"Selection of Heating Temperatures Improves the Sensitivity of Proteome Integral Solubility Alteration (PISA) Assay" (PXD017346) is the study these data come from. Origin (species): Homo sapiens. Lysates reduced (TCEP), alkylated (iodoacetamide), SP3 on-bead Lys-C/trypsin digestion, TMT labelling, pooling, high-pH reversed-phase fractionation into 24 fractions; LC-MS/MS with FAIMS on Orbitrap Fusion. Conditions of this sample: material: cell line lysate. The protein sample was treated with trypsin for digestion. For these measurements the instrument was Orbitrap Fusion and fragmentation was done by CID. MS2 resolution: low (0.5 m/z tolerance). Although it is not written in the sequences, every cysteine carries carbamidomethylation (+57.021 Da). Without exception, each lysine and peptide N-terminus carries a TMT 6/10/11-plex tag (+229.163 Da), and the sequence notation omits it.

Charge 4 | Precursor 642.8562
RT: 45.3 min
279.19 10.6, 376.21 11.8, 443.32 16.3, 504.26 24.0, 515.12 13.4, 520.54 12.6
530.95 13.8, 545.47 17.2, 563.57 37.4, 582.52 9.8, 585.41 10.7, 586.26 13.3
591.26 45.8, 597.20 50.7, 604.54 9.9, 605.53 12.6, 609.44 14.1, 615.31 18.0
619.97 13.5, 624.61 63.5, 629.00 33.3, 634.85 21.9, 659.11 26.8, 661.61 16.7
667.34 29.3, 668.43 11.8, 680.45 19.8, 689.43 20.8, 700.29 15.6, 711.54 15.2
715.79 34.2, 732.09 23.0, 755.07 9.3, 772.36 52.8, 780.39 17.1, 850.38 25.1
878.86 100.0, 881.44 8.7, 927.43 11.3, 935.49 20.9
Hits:
1) VNPCIGGVILFHETLYQK with a sodium ion in place of a proton (+21.982 Da); the site is not settled 90%
Protein: Fructose-bisphosphate aldolase A (ALDOA, P04075)
Fragment ions:
| m/z | ion |
|---|---|
| 376.21 | y1 +K |
| 504.26 | y2 +Q |
| 667.34 | y3 +Y |
| 780.39 | y4 +L |
| 881.44 | y5 +T |
| 585.41 | y7^2 +HE(na) |
| 715.79 | y9^2 +LF |
| 772.36 | y10^2 +I |
| 850.38 | y12^2 +GV |
| 878.86 | y13^2 +G |
| 586.26 | y13^3 |
| 935.49 | y14^2 +I |
| 443.32 | b2 +VN |
| 700.29 | b4 +PC |
| 927.43 | b7 +IGG |
| 668.43 | y3 isotope |